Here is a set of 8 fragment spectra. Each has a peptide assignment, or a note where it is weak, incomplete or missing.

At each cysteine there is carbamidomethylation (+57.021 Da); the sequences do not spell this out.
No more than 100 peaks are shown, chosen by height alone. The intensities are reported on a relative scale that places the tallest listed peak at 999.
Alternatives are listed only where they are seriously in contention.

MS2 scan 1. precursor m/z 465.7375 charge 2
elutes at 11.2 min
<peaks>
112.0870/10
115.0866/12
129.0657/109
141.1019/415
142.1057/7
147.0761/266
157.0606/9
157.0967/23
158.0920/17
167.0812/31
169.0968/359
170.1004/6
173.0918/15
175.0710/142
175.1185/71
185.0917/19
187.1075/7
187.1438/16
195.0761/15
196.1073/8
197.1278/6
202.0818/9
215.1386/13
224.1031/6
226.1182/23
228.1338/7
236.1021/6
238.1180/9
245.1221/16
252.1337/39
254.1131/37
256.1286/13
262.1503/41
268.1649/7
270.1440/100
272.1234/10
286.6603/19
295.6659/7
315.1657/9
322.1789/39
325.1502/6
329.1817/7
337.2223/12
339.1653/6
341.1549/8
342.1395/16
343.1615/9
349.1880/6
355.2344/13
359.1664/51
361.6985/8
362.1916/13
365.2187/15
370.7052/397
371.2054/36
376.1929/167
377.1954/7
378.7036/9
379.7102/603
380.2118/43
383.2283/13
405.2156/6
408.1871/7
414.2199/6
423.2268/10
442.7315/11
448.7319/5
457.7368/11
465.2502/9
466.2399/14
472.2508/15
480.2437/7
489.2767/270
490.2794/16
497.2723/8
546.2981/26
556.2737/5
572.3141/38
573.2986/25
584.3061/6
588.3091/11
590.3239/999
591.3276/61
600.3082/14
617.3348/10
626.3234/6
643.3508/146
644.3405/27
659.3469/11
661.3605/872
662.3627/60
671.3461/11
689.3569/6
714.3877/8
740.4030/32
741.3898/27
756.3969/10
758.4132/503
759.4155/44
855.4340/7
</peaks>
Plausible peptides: not identified

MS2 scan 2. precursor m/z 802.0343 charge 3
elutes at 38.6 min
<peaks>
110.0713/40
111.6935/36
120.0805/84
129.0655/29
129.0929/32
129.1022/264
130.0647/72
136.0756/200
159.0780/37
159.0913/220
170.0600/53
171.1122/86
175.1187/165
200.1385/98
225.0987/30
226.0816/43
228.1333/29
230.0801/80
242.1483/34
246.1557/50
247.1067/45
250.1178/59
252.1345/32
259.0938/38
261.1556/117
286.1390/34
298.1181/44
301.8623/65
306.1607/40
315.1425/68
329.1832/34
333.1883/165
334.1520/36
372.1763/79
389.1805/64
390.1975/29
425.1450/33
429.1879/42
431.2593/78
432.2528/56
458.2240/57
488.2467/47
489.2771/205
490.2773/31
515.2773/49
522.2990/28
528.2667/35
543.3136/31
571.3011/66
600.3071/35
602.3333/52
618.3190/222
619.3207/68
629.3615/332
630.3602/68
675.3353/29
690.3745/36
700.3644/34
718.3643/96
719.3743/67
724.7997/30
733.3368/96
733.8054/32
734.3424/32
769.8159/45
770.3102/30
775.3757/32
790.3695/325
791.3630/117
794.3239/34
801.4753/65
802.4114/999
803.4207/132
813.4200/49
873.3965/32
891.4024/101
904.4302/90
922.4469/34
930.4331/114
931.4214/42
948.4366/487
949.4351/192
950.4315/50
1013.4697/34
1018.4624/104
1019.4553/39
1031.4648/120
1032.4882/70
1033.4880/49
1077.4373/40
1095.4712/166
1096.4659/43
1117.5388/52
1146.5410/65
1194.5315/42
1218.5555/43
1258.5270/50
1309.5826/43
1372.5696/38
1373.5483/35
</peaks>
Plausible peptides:
  AKEELFWQNYM[Oxidation]GTGDEGVSAR 99%
Peaks accounted for: imm(F) = 120.0805, imm(Y) = 136.0756, imm(W) = 159.0913, y1 = 175.1187, b2 = 200.1385, y2 = 246.1557, int. EE = 259.0938, int. EGV = 286.1390, int. FW-CO = 306.1607, int. WQ = 315.1425, b3 = 329.1832, y3 = 333.1883, int. FW = 334.1520, int. EEL = 372.1763, int. NYM[Oxidation] = 425.1450, int. WQN = 429.1879, y4 = 432.2528, b4 = 458.2240, y5 = 489.2771, y5 M+1 = 490.2773, a5 = 543.3136, b5 = 571.3011, y6-H2O = 600.3071, y6 = 618.3190, y6 M+1 = 619.3207, b6-H2O = 700.3644, b6 = 718.3643, b6 M+1 = 719.3743, y7 = 733.3368, y7 M+1 = 734.3424, y8 = 790.3695, y9-H2O = 873.3965, y9 = 891.4024, y10-H2O = 930.4331, y10-NH3 = 931.4214, y10 = 948.4366, y10 M+1 = 949.4351, y10 M+2 = 950.4315, y11 = 1095.4712, y11 M+1 = 1096.4659, b9 = 1146.5410, y12-CH4SO = 1194.5315, y12 = 1258.5270, y13 = 1372.5696

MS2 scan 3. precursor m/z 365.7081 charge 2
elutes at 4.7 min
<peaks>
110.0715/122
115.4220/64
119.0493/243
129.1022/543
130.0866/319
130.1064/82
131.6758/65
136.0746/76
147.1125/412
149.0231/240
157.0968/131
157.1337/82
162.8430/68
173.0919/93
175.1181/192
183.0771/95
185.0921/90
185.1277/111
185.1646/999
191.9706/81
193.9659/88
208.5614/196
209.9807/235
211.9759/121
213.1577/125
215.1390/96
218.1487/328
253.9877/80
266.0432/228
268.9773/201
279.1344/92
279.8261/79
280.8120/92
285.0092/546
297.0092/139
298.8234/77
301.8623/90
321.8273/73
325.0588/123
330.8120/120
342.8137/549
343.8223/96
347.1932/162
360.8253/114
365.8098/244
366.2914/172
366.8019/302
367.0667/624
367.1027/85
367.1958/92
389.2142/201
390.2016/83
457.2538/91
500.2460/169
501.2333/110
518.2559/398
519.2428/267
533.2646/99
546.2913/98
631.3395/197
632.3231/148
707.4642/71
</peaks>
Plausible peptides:
  VLEGNAK 90%
Peaks accounted for: y1-H2O = 129.1022, y1-NH3 = 130.0866, y1-H2O M+1 = 130.1064, y1 = 147.1125, a2 = 185.1646, b2 = 213.1577, y2 = 218.1487, y4 = 389.2142, y5-H2O = 500.2460, y5-NH3 = 501.2333, y5 = 518.2559, y6 = 631.3395

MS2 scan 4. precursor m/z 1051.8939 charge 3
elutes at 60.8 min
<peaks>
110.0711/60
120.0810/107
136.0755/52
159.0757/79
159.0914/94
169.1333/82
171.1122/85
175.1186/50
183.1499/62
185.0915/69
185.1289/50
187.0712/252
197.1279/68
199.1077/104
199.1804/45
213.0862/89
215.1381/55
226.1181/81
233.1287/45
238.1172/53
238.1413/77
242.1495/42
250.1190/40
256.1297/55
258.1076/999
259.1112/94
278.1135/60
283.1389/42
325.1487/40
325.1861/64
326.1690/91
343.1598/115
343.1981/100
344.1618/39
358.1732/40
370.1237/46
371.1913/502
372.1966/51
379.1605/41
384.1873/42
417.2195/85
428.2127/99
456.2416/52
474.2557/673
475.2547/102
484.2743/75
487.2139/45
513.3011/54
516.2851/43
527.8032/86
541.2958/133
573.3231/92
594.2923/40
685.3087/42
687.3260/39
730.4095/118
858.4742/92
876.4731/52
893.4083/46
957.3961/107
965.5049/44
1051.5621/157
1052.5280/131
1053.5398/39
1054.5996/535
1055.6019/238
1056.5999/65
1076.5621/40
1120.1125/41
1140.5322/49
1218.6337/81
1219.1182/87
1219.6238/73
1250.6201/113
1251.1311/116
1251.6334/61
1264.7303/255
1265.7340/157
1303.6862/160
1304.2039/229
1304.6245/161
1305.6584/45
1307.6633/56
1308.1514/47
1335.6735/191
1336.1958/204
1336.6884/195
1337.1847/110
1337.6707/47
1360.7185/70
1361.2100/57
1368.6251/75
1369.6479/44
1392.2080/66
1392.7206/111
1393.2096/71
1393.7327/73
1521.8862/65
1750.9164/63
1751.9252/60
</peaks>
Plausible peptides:
  DAALLGIDM[Oxidation]SSLSIGGDKEPIPVQTLVQGGR 99%
Peaks accounted for: a2 = 159.0757, int. PV-CO = 169.1333, int. LG = 171.1122, y1 = 175.1186, int. AL = 185.1289, b2 = 187.0712, int. PV = 197.1279, int. TL = 215.1381, b3 = 258.1076, b3 M+1 = 259.1112, int. PVQ = 325.1861, int. IGGD = 343.1598, a4 = 343.1981, int. IGGD M+1 = 344.1618, int. GGDK = 358.1732, b4 = 371.1913, b4 M+1 = 372.1966, y4 = 417.2195, b5 = 484.2743, a6 = 513.3011, y5 = 516.2851, y10++ = 527.8032, b6 = 541.2958, y7 = 730.4095, y8 = 858.4742, y10 = 1054.5996, y10 M+1 = 1055.6019, y10 M+2 = 1056.5999, y24-CH4SO++ = 1218.6337, y24++ = 1250.6201, y24++ M+1 = 1251.1311, y24++ M+2 = 1251.6334, y12 = 1264.7303, y12 M+1 = 1265.7340, y26-CH4SO++ = 1303.6862, y26++ = 1335.6735, b27-NH3++ = 1360.7185, b27-NH3++ M+1 = 1361.2100, y27++ = 1392.2080, y27++ M+1 = 1392.7206, y14 = 1521.8862, y17 = 1750.9164, y17 M+1 = 1751.9252

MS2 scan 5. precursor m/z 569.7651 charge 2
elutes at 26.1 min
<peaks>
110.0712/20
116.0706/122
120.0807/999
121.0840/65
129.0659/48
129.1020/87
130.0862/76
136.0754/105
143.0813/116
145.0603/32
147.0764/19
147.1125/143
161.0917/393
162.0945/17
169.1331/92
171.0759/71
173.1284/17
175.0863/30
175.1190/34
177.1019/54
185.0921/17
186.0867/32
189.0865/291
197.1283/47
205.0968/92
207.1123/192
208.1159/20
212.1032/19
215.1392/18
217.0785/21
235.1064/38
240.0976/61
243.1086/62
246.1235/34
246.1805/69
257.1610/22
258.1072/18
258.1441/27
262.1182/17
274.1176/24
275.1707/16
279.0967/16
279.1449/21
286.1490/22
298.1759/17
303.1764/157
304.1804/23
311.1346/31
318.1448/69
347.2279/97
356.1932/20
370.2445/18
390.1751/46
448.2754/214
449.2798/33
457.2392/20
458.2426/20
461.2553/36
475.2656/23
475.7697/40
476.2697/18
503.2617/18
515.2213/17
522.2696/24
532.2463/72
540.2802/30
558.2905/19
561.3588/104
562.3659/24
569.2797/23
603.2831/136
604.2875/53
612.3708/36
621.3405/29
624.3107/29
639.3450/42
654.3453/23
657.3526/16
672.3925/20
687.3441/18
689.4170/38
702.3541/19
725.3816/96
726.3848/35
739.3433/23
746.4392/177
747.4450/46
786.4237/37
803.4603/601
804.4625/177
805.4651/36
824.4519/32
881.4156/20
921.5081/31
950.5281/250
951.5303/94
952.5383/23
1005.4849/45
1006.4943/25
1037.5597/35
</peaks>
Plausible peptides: no peptide assigned

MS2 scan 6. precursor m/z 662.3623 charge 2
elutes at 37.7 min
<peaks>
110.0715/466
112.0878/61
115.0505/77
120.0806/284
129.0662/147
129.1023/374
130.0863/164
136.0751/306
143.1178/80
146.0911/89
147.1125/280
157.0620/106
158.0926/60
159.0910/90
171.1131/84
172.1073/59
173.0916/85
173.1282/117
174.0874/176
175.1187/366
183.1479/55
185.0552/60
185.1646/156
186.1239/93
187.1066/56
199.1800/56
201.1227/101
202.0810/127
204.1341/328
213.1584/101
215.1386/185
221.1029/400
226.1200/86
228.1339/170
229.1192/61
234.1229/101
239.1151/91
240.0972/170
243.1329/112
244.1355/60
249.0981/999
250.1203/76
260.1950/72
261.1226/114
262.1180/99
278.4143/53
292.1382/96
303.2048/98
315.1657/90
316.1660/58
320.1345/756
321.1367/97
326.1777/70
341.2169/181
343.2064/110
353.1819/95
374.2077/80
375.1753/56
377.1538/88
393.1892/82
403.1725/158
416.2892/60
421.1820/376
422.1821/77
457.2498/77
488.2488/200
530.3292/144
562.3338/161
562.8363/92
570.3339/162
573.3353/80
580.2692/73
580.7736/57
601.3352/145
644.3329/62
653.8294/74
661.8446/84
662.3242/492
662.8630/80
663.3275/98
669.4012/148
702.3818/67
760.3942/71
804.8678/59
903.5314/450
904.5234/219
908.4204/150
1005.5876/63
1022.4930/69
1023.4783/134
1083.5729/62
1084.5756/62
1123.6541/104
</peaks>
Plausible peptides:
  [Gln->pyro-Glu]-QHATPYINIVGK 90%
Peaks accounted for: imm(H) = 110.0715, y1-H2O = 129.1023, y1-NH3 = 130.0863, imm(Y) = 136.0751, y1 = 147.1125, int. AT = 173.0916, int. IV-CO = 185.1646, y2-H2O = 186.1239, y2-NH3 = 187.1066, y2 = 204.1341, int. IV = 213.1584, a2 = 221.1029, int. IN = 228.1339, b2 = 249.0981, int. PY = 261.1226, a3 = 292.1382, y3 = 303.2048, b3 = 320.1345, b3 M+1 = 321.1367, int. INI = 341.2169, int. PYI = 374.2077, a4 = 393.1892, b4-H2O = 403.1725, y4 = 416.2892, b4 = 421.1820, b4 M+1 = 422.1821, int. PYIN = 488.2488, y5 = 530.3292, int. PYINI = 601.3352, y8 = 903.5314, b8 = 908.4204

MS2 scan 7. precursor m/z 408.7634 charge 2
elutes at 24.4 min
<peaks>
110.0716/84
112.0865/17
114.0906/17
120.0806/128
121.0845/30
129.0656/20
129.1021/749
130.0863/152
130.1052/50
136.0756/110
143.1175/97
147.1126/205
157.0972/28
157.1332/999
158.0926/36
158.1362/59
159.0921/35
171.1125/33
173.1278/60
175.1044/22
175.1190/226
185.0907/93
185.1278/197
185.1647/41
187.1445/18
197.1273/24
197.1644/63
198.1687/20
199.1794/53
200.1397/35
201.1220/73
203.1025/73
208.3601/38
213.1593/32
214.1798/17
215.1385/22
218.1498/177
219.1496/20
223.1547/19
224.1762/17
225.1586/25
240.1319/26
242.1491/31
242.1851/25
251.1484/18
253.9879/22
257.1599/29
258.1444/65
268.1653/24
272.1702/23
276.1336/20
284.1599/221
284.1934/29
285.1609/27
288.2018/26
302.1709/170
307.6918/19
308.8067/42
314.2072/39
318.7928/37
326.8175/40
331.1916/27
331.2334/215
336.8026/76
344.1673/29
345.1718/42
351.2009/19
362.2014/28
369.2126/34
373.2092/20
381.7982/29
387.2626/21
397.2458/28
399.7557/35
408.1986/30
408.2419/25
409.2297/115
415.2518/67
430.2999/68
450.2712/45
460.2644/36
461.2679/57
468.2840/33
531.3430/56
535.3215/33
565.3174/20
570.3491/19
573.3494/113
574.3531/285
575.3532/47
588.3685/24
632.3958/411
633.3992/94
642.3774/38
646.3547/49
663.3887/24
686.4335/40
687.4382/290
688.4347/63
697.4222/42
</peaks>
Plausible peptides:
  LATSLLAK 90%
Peaks accounted for: y1-H2O = 129.1021, y1-NH3 = 130.0863, y1-H2O M+1 = 130.1052, y1 = 147.1126, a2 = 157.1332, a2 M+1 = 158.1362, b2 = 185.1278, y2-H2O = 200.1397, y2-NH3 = 201.1220, y2 = 218.1498, b3-H2O = 268.1653, int. TSL-H2O = 284.1599, int. TSL-H2O M+1 = 285.1609, int. TSL = 302.1709, y3-NH3 = 314.2072, y3 = 331.2334, b4 = 373.2092, p-H2O++ = 399.7557, int. TSLL = 415.2518, b5-H2O = 468.2840, y6 = 632.3958, y6 M+1 = 633.3992

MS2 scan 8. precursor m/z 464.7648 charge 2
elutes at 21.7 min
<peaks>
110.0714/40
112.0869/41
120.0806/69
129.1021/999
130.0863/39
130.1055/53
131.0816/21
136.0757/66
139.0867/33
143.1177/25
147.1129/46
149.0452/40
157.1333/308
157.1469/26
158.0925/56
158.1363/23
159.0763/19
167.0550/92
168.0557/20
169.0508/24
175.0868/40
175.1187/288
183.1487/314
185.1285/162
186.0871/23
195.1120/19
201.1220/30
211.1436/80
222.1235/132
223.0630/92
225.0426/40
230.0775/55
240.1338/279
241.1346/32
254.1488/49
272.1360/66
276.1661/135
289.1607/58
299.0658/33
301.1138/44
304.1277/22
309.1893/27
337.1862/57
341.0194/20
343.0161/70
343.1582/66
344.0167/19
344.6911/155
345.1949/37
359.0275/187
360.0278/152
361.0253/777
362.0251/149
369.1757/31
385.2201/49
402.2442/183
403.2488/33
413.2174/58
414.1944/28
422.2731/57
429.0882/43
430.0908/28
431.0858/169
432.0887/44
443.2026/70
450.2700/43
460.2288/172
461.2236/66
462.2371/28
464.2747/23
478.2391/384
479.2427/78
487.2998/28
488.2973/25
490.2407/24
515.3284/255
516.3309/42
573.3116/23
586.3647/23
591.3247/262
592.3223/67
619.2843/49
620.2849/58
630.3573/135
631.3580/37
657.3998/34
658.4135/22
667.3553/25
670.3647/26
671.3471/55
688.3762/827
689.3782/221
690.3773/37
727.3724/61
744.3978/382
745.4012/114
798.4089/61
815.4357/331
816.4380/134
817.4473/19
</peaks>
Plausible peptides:
  IANDIINR 99%
Peaks accounted for: imm(R-NH3) = 112.0869, a2 = 157.1333, y1-NH3 = 158.0925, a2 M+1 = 158.1363, y1 = 175.1187, b2 = 185.1285, y2-NH3 = 272.1360, y2 = 289.1607, int. AND = 301.1138, int. NDI = 343.1582, y3-NH3 = 385.2201, y3 = 402.2442, y3 M+1 = 403.2488, b4 = 414.1944, y4 = 515.3284, y4 M+1 = 516.3309, y5 = 630.3573, y5 M+1 = 631.3580, y6-NH3 = 727.3724, y6 = 744.3978, y6 M+1 = 745.4012, y7-NH3 = 798.4089, y7 = 815.4357, y7 M+1 = 816.4380, y7 M+2 = 817.4473

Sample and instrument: The proteins underwent trypsin digestion. MS/MS on Q Exactive, fragmentation by HCD.